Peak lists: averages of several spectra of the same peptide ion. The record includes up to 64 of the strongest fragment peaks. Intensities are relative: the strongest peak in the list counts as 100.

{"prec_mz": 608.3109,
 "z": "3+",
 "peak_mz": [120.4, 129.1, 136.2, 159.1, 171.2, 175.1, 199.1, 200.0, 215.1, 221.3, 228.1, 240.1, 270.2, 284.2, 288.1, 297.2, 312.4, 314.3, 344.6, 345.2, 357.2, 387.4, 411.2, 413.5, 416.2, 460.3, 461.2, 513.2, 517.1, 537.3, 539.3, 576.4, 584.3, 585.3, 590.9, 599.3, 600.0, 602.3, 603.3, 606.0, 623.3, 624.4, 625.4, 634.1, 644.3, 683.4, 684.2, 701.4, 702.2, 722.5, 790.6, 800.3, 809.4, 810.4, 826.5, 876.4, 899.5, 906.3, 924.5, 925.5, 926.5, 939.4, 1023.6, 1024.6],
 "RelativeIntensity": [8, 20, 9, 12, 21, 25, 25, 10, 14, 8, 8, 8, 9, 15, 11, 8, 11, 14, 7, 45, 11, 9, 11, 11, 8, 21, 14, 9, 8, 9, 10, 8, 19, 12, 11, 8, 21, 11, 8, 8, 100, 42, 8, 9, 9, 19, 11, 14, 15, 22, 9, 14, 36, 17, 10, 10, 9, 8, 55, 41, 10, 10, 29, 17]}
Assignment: ASEQSVVVVDSVYDAVR
Confidence: high
Also possible: none close
Chemical formula: C78H127N21O29 | Intensity explained: 57% | Source protein: Bifunctional aldehyde-alcohol dehydrogenase AdhE (adhE, P0A9Q7) | Position in protein: 247-263 | Taxon: Escherichia coli | Order taken from the database: S5-V7, A15-V16
Fragment ions: imm Y at 136.2, b2 at 159.1, y1 at 175.1, b3 at 288.1, y5^2 at 312.4, y3 at 345.2, b4 at 416.2, y4 at 460.3, b6-H2O at 584.3, y5 at 623.3, y5+i at 624.4, b7-H2O at 683.4, b7-H2O+i at 684.2, b7 at 701.4, y6 at 722.5, b8 at 800.3, y7 at 809.4, y7+i at 810.4, y16^2 at 876.4, b9 at 899.5, y8 at 924.5, y8+i at 925.5, y9 at 1023.6, y9+i at 1024.6

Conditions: Sample species: Escherichia coli. The fragmentation method was HCD. MS2 resolution: low (0.5 m/z tolerance).